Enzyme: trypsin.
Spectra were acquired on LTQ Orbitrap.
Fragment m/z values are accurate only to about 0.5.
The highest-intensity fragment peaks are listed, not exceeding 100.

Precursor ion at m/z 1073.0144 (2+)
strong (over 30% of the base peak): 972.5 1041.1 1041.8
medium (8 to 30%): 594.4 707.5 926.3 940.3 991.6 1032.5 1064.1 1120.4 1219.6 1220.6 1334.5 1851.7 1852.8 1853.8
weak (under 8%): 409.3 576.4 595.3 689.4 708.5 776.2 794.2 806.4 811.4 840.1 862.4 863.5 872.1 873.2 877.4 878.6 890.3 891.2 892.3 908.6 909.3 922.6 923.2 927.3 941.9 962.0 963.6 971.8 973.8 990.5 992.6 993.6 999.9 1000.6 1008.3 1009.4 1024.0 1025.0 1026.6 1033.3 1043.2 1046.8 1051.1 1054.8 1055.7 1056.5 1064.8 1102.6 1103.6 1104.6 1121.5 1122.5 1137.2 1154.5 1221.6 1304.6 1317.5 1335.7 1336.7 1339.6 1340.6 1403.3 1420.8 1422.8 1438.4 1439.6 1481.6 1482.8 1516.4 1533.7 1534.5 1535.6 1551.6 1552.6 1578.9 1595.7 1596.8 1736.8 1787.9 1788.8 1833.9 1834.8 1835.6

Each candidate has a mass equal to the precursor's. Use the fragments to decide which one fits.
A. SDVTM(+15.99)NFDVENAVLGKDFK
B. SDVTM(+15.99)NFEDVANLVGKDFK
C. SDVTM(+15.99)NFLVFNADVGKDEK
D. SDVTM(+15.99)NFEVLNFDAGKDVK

The answer is SDVTM(+15.99)NFDVENAVLGKDFK, option A. Compare the matched b and y ions: 24 for A, 20 for B, 13 for C and 10 for D.

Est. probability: 0.99
Identified fragments:
972.5  y17(2+)
1851.7  b17
1219.6  y11
1852.8  b17 M+1
707.5  y6
991.6  y9
1220.6  y11 M+1
1064.1  parent-H2O(2+)
594.4  y5
1334.5  y12
926.3  b8
1120.4  y10
1595.7  y14
806.4  y7
1481.6  y13
992.6  y9 M+1
922.6  y16(2+)
1438.4  b13
1121.5  y10 M+1
1596.8  y14 M+1
708.5  y6 M+1
1551.6  b14
1339.6  b12
1482.8  y13 M+1
794.2  b7-NH3
409.3  y3
595.3  y5 M+1
877.4  y8
909.3  b8-NH3
927.3  b8 M+1
1833.9  b17-H2O
1736.8  b16
1552.6  b14 M+1
1533.7  b14-H2O
1103.6  y10-NH3
1154.5  b10
811.4  b7
878.6  y8 M+1
1340.6  b12 M+1
1104.6  y10-NH3 M+1